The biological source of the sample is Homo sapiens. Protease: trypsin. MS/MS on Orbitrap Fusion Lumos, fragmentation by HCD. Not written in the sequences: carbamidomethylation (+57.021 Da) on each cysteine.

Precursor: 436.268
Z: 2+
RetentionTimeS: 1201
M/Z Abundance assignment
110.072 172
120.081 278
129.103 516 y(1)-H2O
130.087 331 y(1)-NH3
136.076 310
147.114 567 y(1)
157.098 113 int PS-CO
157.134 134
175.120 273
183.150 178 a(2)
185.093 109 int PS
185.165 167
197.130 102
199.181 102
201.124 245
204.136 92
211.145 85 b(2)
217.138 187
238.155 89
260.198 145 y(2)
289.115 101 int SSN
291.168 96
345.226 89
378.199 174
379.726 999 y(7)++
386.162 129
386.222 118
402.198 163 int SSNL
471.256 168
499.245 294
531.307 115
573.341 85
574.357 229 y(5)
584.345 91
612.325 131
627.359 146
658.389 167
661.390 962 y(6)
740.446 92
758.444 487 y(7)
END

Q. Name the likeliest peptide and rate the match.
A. {"LPSSNLLK": "very high, 98%"}

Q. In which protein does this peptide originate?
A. Starch-binding domain-containing protein 1 (STBD1, O95210), residues 173 to 180.